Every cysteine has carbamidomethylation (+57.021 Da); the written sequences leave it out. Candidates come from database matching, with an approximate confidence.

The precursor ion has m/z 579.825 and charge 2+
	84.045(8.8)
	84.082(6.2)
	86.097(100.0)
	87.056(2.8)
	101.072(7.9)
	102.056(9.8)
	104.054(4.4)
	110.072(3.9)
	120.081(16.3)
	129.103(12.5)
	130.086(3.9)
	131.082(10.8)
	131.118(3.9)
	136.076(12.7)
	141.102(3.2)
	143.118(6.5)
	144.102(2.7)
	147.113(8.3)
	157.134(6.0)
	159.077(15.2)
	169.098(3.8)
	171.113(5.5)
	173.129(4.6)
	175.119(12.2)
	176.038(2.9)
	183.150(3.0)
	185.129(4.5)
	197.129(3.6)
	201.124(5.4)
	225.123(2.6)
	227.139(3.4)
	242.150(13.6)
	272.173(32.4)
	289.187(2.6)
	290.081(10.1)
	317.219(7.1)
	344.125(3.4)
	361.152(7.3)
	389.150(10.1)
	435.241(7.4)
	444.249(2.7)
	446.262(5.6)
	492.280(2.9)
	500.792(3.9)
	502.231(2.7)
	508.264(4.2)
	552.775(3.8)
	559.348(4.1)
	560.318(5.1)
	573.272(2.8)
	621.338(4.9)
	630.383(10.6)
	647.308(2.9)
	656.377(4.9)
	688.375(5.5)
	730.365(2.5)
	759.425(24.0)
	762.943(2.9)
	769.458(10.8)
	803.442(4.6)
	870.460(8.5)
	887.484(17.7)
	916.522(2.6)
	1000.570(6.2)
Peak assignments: {"86.097": "imm. L/I", "759.425": "y7", "887.484": "y8", "159.077": "b2", "242.150": "int LQ", "129.103": "y1-H2O", "131.082": "a2", "630.383": "y6", "102.056": "imm. E", "84.045": "imm. E-H2O", "870.460": "y8-NH3", "147.113": "y1", "101.072": "imm. Q", "435.241": "y8-H2O++", "317.219": "y3", "143.118": "int GL-CO", "1000.570": "y9", "84.082": "imm. K-NH3", "157.134": "int AL-CO", "446.262": "y4", "171.113": "int GL", "185.129": "int AL", "559.348": "y5", "500.792": "y9++", "130.086": "y1-NH3", "492.280": "y9-NH3++", "444.249": "y8++"}
Candidate sequences:
  SALQEALEGLK (99%)
PTMs: none
Formula: C50H87N13O18
Theoretical neutral mass: 1157.6292 Da
Intensity explained: 60%
Bond coverage: 8 of 10
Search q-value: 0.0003
Precursor neutral mass: 1157.635 Da
Stretches of unproven order: S1-A2, G9-L10

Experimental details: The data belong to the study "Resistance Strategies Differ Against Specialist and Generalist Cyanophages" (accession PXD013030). The sample: organism: Synechococcus; treatment: cyanophage infection. Cleaved with trypsin. The fragmentation method was HCD, and the measurements were made on Q Exactive.